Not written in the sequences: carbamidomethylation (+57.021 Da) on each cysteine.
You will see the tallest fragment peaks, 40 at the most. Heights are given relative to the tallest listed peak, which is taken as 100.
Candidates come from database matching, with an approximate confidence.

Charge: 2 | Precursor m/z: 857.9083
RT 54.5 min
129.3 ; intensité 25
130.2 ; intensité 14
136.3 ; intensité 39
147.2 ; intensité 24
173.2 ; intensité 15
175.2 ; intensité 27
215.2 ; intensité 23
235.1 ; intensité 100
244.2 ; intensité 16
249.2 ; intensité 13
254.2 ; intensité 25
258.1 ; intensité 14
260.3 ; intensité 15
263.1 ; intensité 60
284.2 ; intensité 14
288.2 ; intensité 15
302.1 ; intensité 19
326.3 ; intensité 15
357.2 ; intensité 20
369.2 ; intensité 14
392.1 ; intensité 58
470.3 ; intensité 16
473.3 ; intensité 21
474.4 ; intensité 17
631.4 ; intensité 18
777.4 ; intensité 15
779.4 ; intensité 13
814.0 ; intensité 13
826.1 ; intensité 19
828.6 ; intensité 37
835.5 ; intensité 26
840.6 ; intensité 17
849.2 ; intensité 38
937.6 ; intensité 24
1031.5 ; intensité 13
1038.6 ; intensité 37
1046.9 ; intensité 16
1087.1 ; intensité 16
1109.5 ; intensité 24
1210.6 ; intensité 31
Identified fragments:
ion	m/z
y(1) +K	147.2
y(2) +I	260.3
y(4) +NV	473.3
y(7) +SCG	777.4
y(9) +TC	1038.6
y(10) +A	1109.5
y(11) +T	1210.6
b(2) +YV	263.1
b(3) +E	392.1
a(2)	235.1
precursor-18(2+)	849.2
Top hit: YVEITATCSCGNVIK - 0.99
Mods: only the fixed ones; Molecular formula: C72H119N19O25S2; Monoisotopic mass: 1713.8066 Da; Error: -2.6 ppm; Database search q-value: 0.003; Precursor neutral mass: 1713.802 Da

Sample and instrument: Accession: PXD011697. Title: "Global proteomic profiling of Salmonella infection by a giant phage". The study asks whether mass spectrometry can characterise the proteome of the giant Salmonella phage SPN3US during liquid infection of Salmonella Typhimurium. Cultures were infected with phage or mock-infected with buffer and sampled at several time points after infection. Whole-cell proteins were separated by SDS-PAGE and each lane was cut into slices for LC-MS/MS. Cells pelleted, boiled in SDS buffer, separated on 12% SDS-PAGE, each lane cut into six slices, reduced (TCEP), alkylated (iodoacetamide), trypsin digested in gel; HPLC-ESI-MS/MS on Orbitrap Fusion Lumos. Conditions of this sample: organism: Salmonella enterica serovar Typhimurium; material: cells; medium: M9CA medium with glucose. The proteins had been digested by trypsin. Acquisition instrument: Orbitrap Fusion Lumos. Expect fragment mass errors of up to 0.5 m/z.